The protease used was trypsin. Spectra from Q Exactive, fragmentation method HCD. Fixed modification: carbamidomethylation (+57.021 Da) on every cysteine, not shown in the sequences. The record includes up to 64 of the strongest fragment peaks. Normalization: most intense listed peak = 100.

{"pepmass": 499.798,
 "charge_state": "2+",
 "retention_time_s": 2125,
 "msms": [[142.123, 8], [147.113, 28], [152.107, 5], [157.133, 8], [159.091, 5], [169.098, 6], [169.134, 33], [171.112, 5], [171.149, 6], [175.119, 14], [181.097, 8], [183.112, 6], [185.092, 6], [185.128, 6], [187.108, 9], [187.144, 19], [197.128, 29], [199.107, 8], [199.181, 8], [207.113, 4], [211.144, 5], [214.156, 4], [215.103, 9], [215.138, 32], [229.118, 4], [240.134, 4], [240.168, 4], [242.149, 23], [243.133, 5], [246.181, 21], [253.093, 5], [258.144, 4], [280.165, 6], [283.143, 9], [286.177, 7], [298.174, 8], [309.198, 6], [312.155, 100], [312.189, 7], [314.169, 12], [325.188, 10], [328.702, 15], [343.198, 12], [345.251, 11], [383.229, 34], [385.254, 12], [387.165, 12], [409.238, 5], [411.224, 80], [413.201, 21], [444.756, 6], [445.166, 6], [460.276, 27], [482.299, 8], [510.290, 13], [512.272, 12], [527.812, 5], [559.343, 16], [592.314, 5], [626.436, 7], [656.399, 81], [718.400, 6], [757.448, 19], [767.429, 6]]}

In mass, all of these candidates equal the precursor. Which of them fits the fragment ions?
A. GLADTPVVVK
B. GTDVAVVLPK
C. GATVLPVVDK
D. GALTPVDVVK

(D)

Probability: 99%
Matched peaks:
147.113,y1
246.181,y2
345.251,y3
460.276,y4
559.343,y5
656.399,y6
328.702,y6²⁺
757.448,y7
242.149,b3
343.198,b4
325.188,b4-H2O
214.156,a3
280.165,int TPV-H2O
286.177,int ALT
298.174,int TPV
312.155,int PVD
314.169,int VDV
383.229,int ALTP
411.224,int PVDV
413.201,int TPVD
510.290,int PVDVV